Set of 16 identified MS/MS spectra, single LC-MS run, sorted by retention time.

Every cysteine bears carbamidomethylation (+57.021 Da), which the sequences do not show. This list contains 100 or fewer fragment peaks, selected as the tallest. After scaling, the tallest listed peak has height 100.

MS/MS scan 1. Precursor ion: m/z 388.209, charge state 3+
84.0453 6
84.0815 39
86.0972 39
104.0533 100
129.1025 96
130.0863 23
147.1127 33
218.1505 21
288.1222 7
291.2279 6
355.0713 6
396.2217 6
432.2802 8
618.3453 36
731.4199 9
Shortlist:
1) MGDKLADTIAK | 99%
PTMs: none
Neutral mass: 1161.605 Da
Matched peaks: 84.08 K-17 immonium, 86.10 L/I immonium, 104.05 M immonium, 129.10 y1-18, 130.09 y1-17, 147.11 y1, 218.15 y2, 432.28 y4, 618.35 y6, 731.42 y7

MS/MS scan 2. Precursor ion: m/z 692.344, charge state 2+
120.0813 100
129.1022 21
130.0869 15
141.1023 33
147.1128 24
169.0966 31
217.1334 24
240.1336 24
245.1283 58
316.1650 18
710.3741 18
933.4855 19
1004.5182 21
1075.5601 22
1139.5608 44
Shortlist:
1) FPAADATLTTTM[Oxidation]K | 90%
PTMs: oxidation on M12
Neutral mass: 1382.673 Da
Matched peaks: 120.08 F immonium, 129.10 y1-18, 130.09 y1-17, 141.10 int. PA-28, 147.11 y1, 169.10 int. PA, 217.13 a2, 240.13 int. PAA, 245.13 b2, 316.17 b3, 710.37 y6, 933.49 y9-64, 1075.56 y11-64, 1139.56 y11

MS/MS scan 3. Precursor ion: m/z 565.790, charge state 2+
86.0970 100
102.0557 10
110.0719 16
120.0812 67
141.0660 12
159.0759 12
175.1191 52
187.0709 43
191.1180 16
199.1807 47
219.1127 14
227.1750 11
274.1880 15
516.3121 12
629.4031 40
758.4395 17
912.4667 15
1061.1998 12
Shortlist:
1) ADGEEIIEVR | 99%
PTMs: none
Neutral mass: 1129.565 Da
Matched peaks: 86.10 L/I immonium, 102.06 E immonium, 159.08 a2, 175.12 y1, 187.07 b2, 199.18 int. II-28, 227.18 int. II, 274.19 y2, 516.31 y4, 629.40 y5, 758.44 y6

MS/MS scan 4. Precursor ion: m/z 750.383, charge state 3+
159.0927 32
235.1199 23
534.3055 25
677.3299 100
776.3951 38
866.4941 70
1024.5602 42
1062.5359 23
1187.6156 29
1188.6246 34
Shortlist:
1) KATSSAMVQSAYSAPHVTVWK | 90%
PTMs: none
Neutral mass: 2248.127 Da
Matched peaks: 159.09 W immonium, 235.12 int. PH, 534.31 int. PHVTV, 677.33 b7, 776.40 b8, 866.49 y7, 1024.56 y9, 1062.54 b11, 1187.62 y10, 1188.62 y10 iso1

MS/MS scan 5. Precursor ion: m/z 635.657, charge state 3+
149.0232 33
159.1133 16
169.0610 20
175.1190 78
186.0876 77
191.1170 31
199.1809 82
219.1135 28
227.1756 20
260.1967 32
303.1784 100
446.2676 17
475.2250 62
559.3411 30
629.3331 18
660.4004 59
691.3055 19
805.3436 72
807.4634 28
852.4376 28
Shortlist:
1) LLSGTTVTEVVNTDGDQR | 90%
PTMs: none
Neutral mass: 1903.949 Da
Matched peaks: 175.12 y1, 199.18 a2, 227.18 b2, 303.18 y2, 475.23 y4, 691.31 y6, 805.34 y7

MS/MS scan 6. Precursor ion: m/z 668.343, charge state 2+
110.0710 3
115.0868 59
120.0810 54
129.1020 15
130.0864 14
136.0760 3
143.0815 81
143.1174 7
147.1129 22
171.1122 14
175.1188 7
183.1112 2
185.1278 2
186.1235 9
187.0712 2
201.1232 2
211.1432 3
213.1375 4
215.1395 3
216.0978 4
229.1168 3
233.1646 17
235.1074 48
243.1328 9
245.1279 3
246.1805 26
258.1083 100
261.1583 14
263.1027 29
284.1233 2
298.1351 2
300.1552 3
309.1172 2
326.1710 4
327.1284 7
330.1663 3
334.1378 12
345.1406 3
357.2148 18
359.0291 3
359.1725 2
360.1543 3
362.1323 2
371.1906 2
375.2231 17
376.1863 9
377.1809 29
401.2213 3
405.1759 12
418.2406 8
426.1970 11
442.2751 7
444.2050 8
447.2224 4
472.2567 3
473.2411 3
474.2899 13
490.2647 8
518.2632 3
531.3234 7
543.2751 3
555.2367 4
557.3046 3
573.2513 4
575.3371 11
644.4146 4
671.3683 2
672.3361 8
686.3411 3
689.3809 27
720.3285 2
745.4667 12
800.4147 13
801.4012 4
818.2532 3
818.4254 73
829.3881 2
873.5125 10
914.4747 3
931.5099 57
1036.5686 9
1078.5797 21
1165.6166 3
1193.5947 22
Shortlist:
1) AADFLENTVEVK | 99%
PTMs: none
Neutral mass: 1334.671 Da
Matched peaks: 115.09 a2, 120.08 F immonium, 129.10 y1-18, 130.09 y1-17, 143.08 b2, 147.11 y1, 183.11 int. TV-18, 187.07 int. AD, 201.12 int. TV, 215.14 int. LE-28, 216.10 int. NT, 229.12 int. VE, 233.16 int. FL-28, 235.11 int. DF-28, 243.13 int. LE, 246.18 y2, 258.11 b3, 261.16 int. FL, 263.10 int. DF, 327.13 int. ENT-18, 330.17 int. TVE, 334.14 int. ADF, 345.14 int. ENT, 357.21 y3-18, 375.22 y3, 376.19 int. DFL, 377.18 a4, 405.18 b4, 444.21 int. ENTV, 447.22 int. ADFL, 474.29 y4, 490.26 a5, 518.26 b5, 575.34 y5, 671.37 y6-18, 689.38 y6, 800.41 y7-18, 801.40 y7-17, 818.43 y7, 914.47 y8-17, 931.51 y8, 1078.58 y9, 1193.59 y10

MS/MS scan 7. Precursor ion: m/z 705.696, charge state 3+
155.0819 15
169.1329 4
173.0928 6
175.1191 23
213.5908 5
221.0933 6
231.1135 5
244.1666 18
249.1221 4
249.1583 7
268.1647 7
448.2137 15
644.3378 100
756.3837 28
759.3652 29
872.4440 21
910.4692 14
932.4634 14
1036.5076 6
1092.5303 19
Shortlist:
1) VGVKEDQPGLGYLDPVTGDR | 90%
PTMs: none
Neutral mass: 2114.066 Da
Matched peaks: 155.08 int. PG, 175.12 y1, 221.09 int. GY, 268.16 int. PGL, 448.21 y4, 644.34 y6, 756.38 b7, 759.37 y7, 872.44 y8, 910.47 b9, 1092.53 y10

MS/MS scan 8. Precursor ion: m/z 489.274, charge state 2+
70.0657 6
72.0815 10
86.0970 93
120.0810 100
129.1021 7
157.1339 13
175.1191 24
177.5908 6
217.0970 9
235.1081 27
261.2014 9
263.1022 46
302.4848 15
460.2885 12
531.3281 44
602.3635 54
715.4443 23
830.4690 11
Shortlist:
1) FDLAATLAR | 95%
PTMs: none
Neutral mass: 976.533 Da
Matched peaks: 86.10 L/I immonium, 120.08 F immonium, 175.12 y1, 235.11 a2, 263.10 b2, 460.29 y4, 531.33 y5, 602.36 y6, 715.44 y7, 830.47 y8

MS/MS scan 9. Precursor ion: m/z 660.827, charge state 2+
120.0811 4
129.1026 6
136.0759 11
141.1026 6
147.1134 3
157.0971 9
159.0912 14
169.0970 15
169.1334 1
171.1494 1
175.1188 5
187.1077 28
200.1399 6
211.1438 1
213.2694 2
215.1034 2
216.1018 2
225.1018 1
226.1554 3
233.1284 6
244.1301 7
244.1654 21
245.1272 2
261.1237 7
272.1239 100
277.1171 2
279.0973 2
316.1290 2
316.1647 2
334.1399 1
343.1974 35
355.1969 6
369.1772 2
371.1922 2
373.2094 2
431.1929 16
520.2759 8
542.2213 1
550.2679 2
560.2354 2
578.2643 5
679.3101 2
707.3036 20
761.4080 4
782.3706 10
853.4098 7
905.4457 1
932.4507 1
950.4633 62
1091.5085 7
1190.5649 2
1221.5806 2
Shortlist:
1) VGDVPAFDFEPK | 99%
PTMs: none
Neutral mass: 1319.639 Da
Matched peaks: 120.08 F immonium, 129.10 a2, 141.10 int. PA-28, 147.11 y1, 157.10 b2, 169.10 int. PA, 187.11 int. DV-28, 215.10 int. DV, 226.16 y2-18, 244.13 a3, 244.17 y2, 272.12 b3, 277.12 int. FE, 316.16 int. PAF, 334.14 int. AFD, 343.20 a4, 355.20 y3-18, 369.18 int. GDVP, 371.19 b4, 373.21 y3, 431.19 int. PAFD, 520.28 y4, 578.26 int. PAFDF, 707.30 int. PAFDFE, 782.37 y6, 853.41 y7, 932.45 y8-18, 950.46 y8, 1221.58 y11

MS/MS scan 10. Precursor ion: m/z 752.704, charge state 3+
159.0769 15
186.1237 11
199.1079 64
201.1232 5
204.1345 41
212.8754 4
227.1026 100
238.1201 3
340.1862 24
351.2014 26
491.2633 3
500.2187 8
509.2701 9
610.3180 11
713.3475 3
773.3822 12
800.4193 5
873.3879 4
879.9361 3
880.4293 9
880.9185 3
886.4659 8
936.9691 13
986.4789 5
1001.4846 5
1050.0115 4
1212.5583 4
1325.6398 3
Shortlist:
1) GTPELCGVADRVDIYTGTFGK | 90%
PTMs: only the fixed ones
Neutral mass: 2255.090 Da
Matched peaks: 159.08 b2, 186.12 y2-18, 204.13 y2, 238.12 b3-18, 340.19 int. PEL, 351.20 y3, 491.26 y5-18, 500.22 int. PELC, 509.27 y5, 610.32 y6, 713.35 y13-17^2, 773.38 y7, 879.94 y16^2, 886.47 y8, 1001.48 y9

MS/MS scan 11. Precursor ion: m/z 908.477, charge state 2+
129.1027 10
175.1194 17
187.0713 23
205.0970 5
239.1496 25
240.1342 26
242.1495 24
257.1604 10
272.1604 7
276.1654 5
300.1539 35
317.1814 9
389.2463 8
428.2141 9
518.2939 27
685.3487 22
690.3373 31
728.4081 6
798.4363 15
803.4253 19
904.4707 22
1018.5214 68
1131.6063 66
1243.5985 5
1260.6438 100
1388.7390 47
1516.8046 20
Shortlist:
1) DAIQKEINTLGDELTR | 99%
PTMs: none
Neutral mass: 1814.939 Da
Matched peaks: 175.12 y1, 187.07 b2, 242.15 int. IQ, 257.16 int. QK, 272.16 a3, 276.17 y2, 300.15 b3, 389.25 y3, 428.21 b4, 518.29 y4, 685.35 b6, 690.34 y6, 798.44 b7, 803.43 y7, 904.47 y8, 1018.52 y9, 1131.61 y10, 1243.60 y11-17, 1260.64 y11, 1388.74 y12, 1516.80 y13

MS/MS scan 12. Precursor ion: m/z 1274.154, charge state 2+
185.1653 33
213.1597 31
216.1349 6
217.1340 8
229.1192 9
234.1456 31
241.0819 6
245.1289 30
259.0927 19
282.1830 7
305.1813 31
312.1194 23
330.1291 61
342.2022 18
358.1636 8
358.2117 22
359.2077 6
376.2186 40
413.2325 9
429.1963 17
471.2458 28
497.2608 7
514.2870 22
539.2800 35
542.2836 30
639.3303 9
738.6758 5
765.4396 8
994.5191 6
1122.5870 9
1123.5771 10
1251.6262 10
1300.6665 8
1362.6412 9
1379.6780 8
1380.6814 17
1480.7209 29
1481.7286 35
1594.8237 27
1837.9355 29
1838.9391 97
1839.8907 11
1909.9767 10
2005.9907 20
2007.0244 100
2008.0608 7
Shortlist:
1) LVEEAPAPFLTQEQNDLLYAASK | 99%
PTMs: none
Neutral mass: 2546.293 Da
Matched peaks: 185.17 a2, 213.16 b2, 216.13 y2-18, 217.13 int. PF-28, 229.12 int. VE, 234.15 y2, 241.08 int. EE-18, 245.13 int. PF, 259.09 int. EE, 305.18 y3, 312.12 int. EEA-18, 330.13 int. EEA, 342.20 b3, 358.16 int. VEE, 358.21 y4-18, 376.22 y4, 429.20 int. VEEA, 471.25 b4, 514.29 a5, 539.28 y5, 542.28 b5, 639.33 b6, 765.44 y7, 994.52 y9, 1122.59 y10, 1251.63 y11, 1362.64 y12-17, 1379.68 y12, 1480.72 y13, 1481.73 y13 iso1, 1837.94 y16, 2005.99 y18

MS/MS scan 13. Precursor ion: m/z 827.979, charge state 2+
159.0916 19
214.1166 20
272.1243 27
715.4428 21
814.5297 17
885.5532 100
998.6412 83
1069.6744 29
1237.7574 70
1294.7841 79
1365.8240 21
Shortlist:
1) TSTAGPAAIAVLSVALGR | 90%
PTMs: none
Neutral mass: 1653.943 Da
Matched peaks: 272.12 b3-18, 715.44 y7, 814.53 y8, 885.55 y9, 998.64 y10, 1069.67 y11, 1237.76 y13, 1294.78 y14, 1365.82 y15

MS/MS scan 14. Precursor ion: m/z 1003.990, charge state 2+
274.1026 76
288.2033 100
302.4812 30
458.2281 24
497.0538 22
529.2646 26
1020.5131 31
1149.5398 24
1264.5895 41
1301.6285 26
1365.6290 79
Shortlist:
1) SDALAALTDEGM[Oxidation]QALTDLR | 90%
PTMs: oxidation on M12
Neutral mass: 2005.965 Da
Matched peaks: 274.10 b3, 288.20 y2, 458.23 b5, 529.26 b6, 1020.51 y9, 1149.54 y10, 1264.59 y11, 1301.63 y12-64, 1365.63 y12

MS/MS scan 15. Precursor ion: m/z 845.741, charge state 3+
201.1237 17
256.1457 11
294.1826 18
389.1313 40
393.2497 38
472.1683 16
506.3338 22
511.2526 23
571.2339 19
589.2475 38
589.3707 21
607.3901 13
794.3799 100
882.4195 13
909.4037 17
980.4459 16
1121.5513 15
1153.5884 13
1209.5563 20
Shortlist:
1) TGDDTVPPVVLTMTQADPWSNYK | 90%
PTMs: none
Neutral mass: 2534.201 Da
Matched peaks: 201.12 int. TV, 294.18 int. VPP, 389.13 b4, 393.25 int. VPPV, 472.17 b5-18, 506.33 int. PPVVL, 511.25 y4, 571.23 b6-18, 589.25 b6, 794.38 y6, 882.42 b9, 909.40 y7, 980.45 y8, 1209.56 y10

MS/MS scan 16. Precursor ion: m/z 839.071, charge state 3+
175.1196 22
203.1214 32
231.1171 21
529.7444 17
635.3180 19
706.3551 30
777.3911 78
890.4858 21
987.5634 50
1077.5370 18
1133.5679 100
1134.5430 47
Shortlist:
1) MVYAQEAQGFGSIGGEIAATVMER | 90%
PTMs: none
Neutral mass: 2514.191 Da
Matched peaks: 175.12 y1, 203.12 a2, 231.12 b2, 635.32 y5, 706.36 y6, 777.39 y7, 890.49 y8, 1133.57 y11, 1134.54 y22-17^2

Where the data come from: The sample under study is from Microbacterium sp. Sample conditions: strain: HG3. Digested with trypsin. Data acquired on Q Exactive HF.